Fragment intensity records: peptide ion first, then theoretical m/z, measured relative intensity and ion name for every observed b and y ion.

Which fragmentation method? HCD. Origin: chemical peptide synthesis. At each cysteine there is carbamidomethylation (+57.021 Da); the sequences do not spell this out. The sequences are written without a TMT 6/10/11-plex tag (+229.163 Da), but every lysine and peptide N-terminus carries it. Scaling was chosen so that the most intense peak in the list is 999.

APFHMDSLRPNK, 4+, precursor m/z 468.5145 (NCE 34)
294.189	30	y3++
301.207	250	b1+
341.697	240	b4++
376.276	170	y1+
398.260	70	b2+
407.218	20	b5++
428.782	20	y5++
428.896	10	b9+++
442.910	200	y9+++
464.731	60	b6++
472.298	360	y6++
490.319	30	y2+
508.247	20	b7++
529.811	639	y7++
545.328	829	b3+
587.371	150	y3+
595.332	999	y8++
663.861	120	y9++
682.387	40	b4+
737.395	20	y10++

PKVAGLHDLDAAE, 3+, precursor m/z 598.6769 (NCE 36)
148.060	266	y1+
219.098	166	y2+
392.278	33	b3++
427.797	67	b4++
456.308	233	b5++
512.850	999	b6++
581.379	166	b7++
638.893	533	b8++
695.435	67	b9++
752.948	300	b10++
788.467	67	b11++
1024.692	33	b6+

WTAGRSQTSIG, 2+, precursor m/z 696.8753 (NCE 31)
189.123	100	y2+
276.155	20	y3+
401.232	180	b5++
416.250	390	b1+
444.748	90	b6++
508.777	140	b7++
517.297	170	b2+
559.301	220	b8++
588.334	170	b3+
592.294	30	y6+
602.817	669	b9++
645.356	529	b4+
659.359	999	b10++
801.457	50	b5+
805.416	130	y8+
876.453	210	y9+
888.489	30	b6+
977.501	669	y10+
1016.547	40	b7+
1117.595	40	b8+
1204.627	60	b9+